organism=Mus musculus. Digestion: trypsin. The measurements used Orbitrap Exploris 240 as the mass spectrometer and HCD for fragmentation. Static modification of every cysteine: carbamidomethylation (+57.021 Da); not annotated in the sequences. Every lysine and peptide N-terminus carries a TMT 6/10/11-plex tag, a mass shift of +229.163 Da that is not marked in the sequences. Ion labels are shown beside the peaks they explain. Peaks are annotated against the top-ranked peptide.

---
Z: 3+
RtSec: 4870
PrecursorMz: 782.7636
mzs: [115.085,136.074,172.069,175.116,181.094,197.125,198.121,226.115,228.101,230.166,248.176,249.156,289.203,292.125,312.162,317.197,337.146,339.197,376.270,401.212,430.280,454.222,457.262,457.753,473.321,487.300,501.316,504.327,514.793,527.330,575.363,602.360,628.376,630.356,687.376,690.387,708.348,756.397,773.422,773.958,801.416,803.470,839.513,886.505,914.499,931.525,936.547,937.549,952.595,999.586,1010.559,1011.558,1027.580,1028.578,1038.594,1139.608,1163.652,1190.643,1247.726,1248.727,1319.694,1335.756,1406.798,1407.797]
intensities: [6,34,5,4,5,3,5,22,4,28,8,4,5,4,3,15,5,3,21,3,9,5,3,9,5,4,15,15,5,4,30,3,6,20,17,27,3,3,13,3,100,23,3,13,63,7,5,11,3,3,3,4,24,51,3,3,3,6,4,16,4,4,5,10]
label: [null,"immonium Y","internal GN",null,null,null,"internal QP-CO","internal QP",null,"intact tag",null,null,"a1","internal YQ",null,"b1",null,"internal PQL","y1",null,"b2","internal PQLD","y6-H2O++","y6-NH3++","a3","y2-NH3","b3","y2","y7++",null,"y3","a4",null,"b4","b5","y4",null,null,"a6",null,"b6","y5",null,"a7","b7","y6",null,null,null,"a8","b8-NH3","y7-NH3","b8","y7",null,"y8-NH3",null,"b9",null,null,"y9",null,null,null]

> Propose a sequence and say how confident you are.
1. SLAEGNLLYQPQLDAQK | 0.99

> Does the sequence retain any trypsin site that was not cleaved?
Missed cleavages: none.